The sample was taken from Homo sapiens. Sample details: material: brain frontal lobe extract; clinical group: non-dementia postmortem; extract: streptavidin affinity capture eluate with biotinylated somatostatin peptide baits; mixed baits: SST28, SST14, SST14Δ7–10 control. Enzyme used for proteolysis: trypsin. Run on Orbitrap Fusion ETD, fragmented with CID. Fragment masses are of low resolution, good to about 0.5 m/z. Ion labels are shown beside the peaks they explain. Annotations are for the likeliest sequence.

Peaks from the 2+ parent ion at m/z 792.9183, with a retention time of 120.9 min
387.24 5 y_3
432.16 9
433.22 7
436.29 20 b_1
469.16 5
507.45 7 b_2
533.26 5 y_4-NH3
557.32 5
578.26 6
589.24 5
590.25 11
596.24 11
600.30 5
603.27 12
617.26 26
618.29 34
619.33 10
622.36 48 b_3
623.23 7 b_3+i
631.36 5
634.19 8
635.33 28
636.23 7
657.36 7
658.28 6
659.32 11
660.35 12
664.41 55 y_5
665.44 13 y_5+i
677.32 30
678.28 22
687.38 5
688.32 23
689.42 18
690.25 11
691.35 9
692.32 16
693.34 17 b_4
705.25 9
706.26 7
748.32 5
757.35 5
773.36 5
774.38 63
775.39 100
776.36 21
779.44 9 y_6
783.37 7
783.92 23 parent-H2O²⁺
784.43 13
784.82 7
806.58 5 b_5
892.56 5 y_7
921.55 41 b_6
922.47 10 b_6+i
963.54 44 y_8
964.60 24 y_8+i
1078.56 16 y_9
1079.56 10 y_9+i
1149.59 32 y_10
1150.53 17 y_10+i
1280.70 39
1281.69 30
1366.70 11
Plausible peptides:
1) (itraq8)-MADALDNYVIR (confidence 99%)
Precursor mass error: -4.0 ppm; Protein: Propionyl-CoA carboxylase alpha chain, mitochondrial (PCCA, P05165); Order not shown by the fragments: N7-Y8, V9-R11